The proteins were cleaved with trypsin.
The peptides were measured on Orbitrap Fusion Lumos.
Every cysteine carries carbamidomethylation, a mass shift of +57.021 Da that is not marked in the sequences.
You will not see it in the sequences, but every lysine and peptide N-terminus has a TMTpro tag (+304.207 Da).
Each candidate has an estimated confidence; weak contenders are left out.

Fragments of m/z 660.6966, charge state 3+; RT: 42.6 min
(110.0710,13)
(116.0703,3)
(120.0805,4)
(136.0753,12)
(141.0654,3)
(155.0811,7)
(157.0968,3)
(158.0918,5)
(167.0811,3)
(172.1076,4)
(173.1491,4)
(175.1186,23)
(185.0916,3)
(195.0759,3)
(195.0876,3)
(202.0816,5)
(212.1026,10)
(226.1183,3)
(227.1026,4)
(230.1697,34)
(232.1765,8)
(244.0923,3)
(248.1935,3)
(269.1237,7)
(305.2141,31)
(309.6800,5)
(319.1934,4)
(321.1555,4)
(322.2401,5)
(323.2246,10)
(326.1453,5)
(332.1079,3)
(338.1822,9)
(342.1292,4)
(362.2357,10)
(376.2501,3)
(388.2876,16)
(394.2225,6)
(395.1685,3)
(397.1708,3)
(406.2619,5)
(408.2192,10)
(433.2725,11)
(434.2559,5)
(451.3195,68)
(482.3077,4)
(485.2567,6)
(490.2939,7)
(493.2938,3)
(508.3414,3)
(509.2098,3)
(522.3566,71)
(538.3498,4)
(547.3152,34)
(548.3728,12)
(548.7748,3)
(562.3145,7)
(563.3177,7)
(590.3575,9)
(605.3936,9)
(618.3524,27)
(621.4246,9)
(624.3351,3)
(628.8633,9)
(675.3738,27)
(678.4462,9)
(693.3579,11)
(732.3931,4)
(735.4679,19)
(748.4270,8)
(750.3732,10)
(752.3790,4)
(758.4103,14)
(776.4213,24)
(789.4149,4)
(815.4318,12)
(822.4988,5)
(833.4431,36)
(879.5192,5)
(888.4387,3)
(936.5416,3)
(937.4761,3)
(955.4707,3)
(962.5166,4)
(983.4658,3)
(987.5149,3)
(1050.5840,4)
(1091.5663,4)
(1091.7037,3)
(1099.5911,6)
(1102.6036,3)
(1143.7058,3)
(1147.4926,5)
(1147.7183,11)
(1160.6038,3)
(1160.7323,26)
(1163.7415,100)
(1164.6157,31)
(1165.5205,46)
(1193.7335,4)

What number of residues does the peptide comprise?
The peptide has 19 residues.

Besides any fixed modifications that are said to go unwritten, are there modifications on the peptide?
Modifications to report: none.

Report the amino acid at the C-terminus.
Lysine (K)

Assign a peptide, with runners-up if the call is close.
* GAGGAGTGPGGGGSGGVAK: 0.99

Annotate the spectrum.
ion	m/z
internal GGS	202.08
internal GPG	212.10
internal GPGG	269.12
tag ion	305.21
internal PGGGG	326.15
b1	362.24
b2	433.27
y1	451.32
b3	490.29
y2	522.36
b4	547.32
a5	590.36
b5	618.35
y3	621.42
b6	675.37
y4	678.45
y5	735.47
a7	748.43
b7-H2O	758.41
b7	776.42
b8-H2O	815.43
y6	822.50
b8	833.44
y7	879.52
y8	936.54
b10	987.51
y10	1050.58

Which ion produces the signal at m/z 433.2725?
Ion b2 is the peak at m/z 433.2725: the first 2 residues (GA), charge 1+.